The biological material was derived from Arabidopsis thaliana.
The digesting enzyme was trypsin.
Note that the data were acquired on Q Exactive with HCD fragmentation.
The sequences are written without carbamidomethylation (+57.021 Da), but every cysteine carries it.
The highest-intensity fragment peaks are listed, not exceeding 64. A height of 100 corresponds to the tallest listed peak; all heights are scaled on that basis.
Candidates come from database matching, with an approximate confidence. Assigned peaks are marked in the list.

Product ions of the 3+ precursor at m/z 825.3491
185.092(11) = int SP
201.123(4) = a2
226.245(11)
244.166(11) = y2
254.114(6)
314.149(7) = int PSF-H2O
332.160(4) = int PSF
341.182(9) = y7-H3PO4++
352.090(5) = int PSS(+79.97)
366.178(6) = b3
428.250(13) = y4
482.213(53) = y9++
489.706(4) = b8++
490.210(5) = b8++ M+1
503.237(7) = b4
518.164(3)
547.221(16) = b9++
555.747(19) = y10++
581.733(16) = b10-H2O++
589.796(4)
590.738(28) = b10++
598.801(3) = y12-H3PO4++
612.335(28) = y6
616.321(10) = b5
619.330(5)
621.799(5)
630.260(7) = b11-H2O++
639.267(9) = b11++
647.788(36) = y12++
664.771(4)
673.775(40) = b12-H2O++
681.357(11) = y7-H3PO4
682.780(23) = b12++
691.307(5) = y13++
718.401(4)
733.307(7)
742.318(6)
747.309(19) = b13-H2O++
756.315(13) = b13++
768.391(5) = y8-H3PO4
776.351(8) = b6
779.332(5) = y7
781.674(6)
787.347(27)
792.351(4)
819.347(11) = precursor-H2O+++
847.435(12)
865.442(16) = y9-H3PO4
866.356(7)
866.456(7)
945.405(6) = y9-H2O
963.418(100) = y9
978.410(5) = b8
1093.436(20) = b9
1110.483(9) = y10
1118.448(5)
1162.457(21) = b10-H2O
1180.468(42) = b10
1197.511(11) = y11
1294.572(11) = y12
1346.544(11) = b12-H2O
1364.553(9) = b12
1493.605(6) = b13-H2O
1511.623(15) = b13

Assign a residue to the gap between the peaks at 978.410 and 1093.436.
The spacing of 115.026 matches aspartate (D), whose residue mass is 115.027.

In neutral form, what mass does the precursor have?
Result 2473.025 Da; calc: (m/z − 1.00728) × 3.

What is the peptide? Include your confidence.
DIHHLCSDDSPSFPSS(+79.97)PSPSPK
Probability: 98%

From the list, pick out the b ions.
b3, b4, b5, b6, b8, b9, b10, b11, b12 and b13.

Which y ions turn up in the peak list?
y2, y4, y6, y7, y9, y10, y11, y12 and y13.

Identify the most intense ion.
The m/z 963.418 peak is y9, meaning the last 9 residues (PSSPSPSPK), charge 1+.

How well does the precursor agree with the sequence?
The deviation from the calculated m/z of 825.3492 is -0.1 ppm.